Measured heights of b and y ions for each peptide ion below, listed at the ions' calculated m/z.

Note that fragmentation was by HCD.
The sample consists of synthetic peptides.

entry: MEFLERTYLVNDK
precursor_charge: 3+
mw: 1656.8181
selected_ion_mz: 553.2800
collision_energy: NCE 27
Mz: [147.113, 261.090, 262.140, 376.183, 408.159, 475.251, 504.777, 521.243, 569.299, 588.335, 625.841, 699.375, 751.398, 763.896, 852.446, 1070.498]
intensity: [6, 18, 3, 4, 2, 5, 2, 1, 8, 4, 17, 100, 2, 52, 1, 1]
label: ["y1", "b2", "y2", "y3", "b3", "y4", "y8²⁺", "b4", "y9²⁺", "y5", "y10²⁺", "y11²⁺", "y6", "y12²⁺", "y7", "b8"]

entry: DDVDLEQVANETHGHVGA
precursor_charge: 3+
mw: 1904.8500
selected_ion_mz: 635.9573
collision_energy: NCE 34
Mz: [147.076, 231.061, 246.145, 330.130, 339.670, 383.204, 440.225, 445.157, 461.212, 496.731, 546.265, 558.241, 577.284, 610.294, 674.816, 678.332, 731.358, 788.871, 807.374, 838.405, 921.417, 992.454, 1091.523, 1219.581]
intensity: [17, 100, 10, 29, 2, 12, 18, 30, 7, 14, 14, 3, 21, 9, 12, 18, 6, 7, 10, 3, 19, 45, 18, 4]
label: ["y2", "b2", "y3", "b3", "y7²⁺", "y4", "y5", "b4", "y9²⁺", "y10²⁺", "y11²⁺", "b5", "y6", "y12²⁺", "y13²⁺", "y7", "y14²⁺", "y15²⁺", "y8", "y16²⁺", "y9", "y10", "y11", "y12"]

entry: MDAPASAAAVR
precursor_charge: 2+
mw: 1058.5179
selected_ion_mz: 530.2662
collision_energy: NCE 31
Mz: [175.119, 247.075, 318.112, 345.224, 371.714, 416.262, 487.299, 574.331, 645.368, 742.421, 813.458, 928.485]
intensity: [31, 58, 19, 4, 73, 15, 11, 48, 44, 100, 26, 17]
label: ["y1", "b2", "b3", "y3", "y8²⁺", "y4", "y5", "y6", "y7", "y8", "y9", "y10"]

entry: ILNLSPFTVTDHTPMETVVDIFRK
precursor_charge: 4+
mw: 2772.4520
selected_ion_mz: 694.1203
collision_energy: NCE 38
Mz: [147.113, 227.175, 282.187, 303.214, 339.700, 341.218, 389.235, 438.769, 450.282, 454.302, 541.334, 563.366, 667.860, 678.393, 745.049, 777.462, 786.914, 876.530, 894.951, 944.485, 977.578, 995.009, 1068.543, 1106.620, 1117.070, 1160.586, 1237.661, 1334.714, 1435.761, 1572.820]
intensity: [25, 100, 4, 3, 3, 35, 7, 2, 9, 2, 3, 33, 10, 35, 3, 37, 4, 13, 6, 5, 15, 12, 3, 7, 18, 8, 3, 42, 5, 4]
label: ["y1", "b2", "y4²⁺", "y2", "y5²⁺", "b3", "y6²⁺", "y7²⁺", "y3", "b4", "b5", "y4", "y11²⁺", "y5", "y19³⁺", "y6", "y13²⁺", "y7", "y15²⁺", "y16²⁺", "y8", "y17²⁺", "y18²⁺", "y9", "y19²⁺", "y20²⁺", "y10", "y11", "y12", "y13"]

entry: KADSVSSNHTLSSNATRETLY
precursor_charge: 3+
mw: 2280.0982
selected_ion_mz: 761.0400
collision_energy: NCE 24
Mz: [182.081, 295.165, 463.720, 514.244, 570.786, 571.278, 614.302, 714.839, 750.358, 782.404, 853.441, 878.932, 890.927, 983.977, 993.977, 1041.490, 1050.519, 1054.516, 1077.009, 1141.548, 1254.632, 1355.680]
intensity: [36, 13, 35, 100, 58, 16, 42, 18, 16, 17, 13, 19, 16, 16, 60, 27, 67, 27, 57, 54, 29, 14]
label: ["y1", "y2", "b9²⁺", "b10²⁺", "b11²⁺", "y10²⁺", "b12²⁺", "b14²⁺", "b15²⁺", "y6", "y7", "b17²⁺", "y16²⁺", "y18²⁺", "b19²⁺", "y19²⁺", "b20²⁺", "y9", "y20²⁺", "y10", "y11", "y12"]

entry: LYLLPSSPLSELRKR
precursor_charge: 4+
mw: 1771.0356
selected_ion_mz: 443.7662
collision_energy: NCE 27
Mz: [175.119, 277.155, 286.703, 301.191, 303.214, 333.542, 351.224, 362.552, 390.239, 394.741, 423.914, 451.283, 461.609, 499.809, 503.323, 543.325, 572.399, 586.841, 600.376, 635.367, 687.408, 691.909, 774.440, 788.474]
intensity: [4, 23, 6, 1, 1, 42, 1, 4, 25, 12, 18, 17, 1, 100, 13, 22, 1, 17, 1, 21, 2, 2, 1, 1]
label: ["y1", "b2", "y4²⁺", "y7³⁺", "y2", "y8³⁺", "y5²⁺", "y9³⁺", "b3", "y6²⁺", "y11³⁺", "y7²⁺", "y12³⁺", "y8²⁺", "b4", "y9²⁺", "y4", "y10²⁺", "b5", "y11²⁺", "b6", "y12²⁺", "b7", "y6"]

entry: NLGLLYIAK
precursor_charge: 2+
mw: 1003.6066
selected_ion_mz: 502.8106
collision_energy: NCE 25
Mz: [147.113, 218.150, 228.134, 285.156, 304.194, 331.234, 360.736, 389.247, 398.240, 445.789, 494.297, 511.324, 607.381, 674.387, 720.465, 777.487, 787.471, 858.508, 890.571]
intensity: [3, 5, 44, 12, 1, 4, 1, 1, 4, 6, 27, 1, 16, 1, 8, 100, 1, 1, 2]
label: ["y1", "y2", "b2", "b3", "y5²⁺", "y3", "y6²⁺", "y7²⁺", "b4", "y8²⁺", "y4", "b5", "y5", "b6", "y6", "y7", "b7", "b8", "y8"]

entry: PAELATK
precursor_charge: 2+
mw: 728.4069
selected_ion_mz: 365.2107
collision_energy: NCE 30
Mz: [147.113, 169.097, 248.160, 298.140, 411.224, 561.324, 632.361]
intensity: [100, 46, 34, 33, 15, 46, 90]
label: ["y1", "b2", "y2", "b3", "b4", "y5", "y6"]

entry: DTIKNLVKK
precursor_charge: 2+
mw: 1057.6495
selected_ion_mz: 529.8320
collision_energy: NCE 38
Mz: [147.113, 217.082, 275.208, 330.166, 365.253, 374.276, 421.795, 456.779, 458.261, 472.319, 487.360, 572.304, 601.403, 685.388, 729.498, 784.456, 842.582, 912.551]
intensity: [100, 52, 85, 12, 15, 22, 18, 2, 13, 17, 17, 45, 63, 44, 100, 14, 28, 2]
label: ["y1", "b2", "y2", "b3", "y6²⁺", "y3", "y7²⁺", "b8²⁺", "b4", "y8²⁺", "y4", "b5", "y5", "b6", "y6", "b7", "y7", "b8"]

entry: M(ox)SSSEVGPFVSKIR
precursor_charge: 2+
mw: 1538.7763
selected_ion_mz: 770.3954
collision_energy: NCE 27
Mz: [175.119, 235.075, 288.203, 322.107, 416.298, 423.763, 452.274, 501.808, 503.330, 538.181, 602.398, 609.846, 637.250, 653.362, 694.271, 696.878, 846.520, 903.541, 1002.609, 1131.652, 1218.684, 1305.716, 1392.748]
intensity: [10, 25, 2, 8, 3, 2, 2, 2, 19, 13, 3, 3, 10, 13, 5, 3, 35, 100, 41, 14, 16, 10, 2]
label: ["y1", "b2", "y2", "b3", "y3", "y7²⁺", "y8²⁺", "y9²⁺", "y4", "b5", "y5", "y11²⁺", "b6", "y12²⁺", "b7", "y13²⁺", "y7", "y8", "y9", "y10", "y11", "y12", "y13"]